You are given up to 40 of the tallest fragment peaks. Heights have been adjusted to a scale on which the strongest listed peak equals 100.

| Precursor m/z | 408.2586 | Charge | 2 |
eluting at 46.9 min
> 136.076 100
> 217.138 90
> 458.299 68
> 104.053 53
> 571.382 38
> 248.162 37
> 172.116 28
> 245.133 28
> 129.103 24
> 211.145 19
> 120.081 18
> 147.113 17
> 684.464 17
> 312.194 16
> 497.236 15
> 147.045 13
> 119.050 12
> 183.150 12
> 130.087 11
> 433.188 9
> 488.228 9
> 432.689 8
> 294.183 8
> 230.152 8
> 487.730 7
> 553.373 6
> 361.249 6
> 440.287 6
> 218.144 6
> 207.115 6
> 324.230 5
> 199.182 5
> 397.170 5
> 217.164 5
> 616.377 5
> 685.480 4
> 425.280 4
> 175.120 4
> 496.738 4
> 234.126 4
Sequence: MLLPLTK
Assignment confidence: firm, 99%
Modifications: none; Elemental formula: C38H70N8O9S; Monoisotopic mass: 814.4986 Da; Mass error: +4.9 ppm; Share of listed intensity explained: 65%; Bond coverage: 6 of 6; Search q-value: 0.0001; Protein: Protoporphyrinogen oxidase (HEM14, P40012); Species: Saccharomyces cerevisiae; Residues whose order the peaks leave open: none
Fragment ions: 147.11 y1, 248.16 y2, 361.25 y3, 458.30 y4, 571.38 y5, 684.46 y6, 245.13 b2, 129.10 y1-H2O, 130.09 y1-NH3, 230.15 y2-H2O, 440.29 y4-H2O, 553.37 y5-H2O, 217.14 a2, 183.15 int LP-CO, 211.15 int LP, 294.18 int PLT-H2O, 312.19 int PLT, 324.23 int LLP, 425.28 int LPLT, 104.05 Imm-M, 218.14 a2 isotope

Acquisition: Species: Saccharomyces cerevisiae. Experimental condition: material: mitochondria; genotype: fmp40 deletion; method: Orbitrap Exploris 480, DDA positive mode. The protease here was trypsin. Tandem mass spectra were obtained by HCD.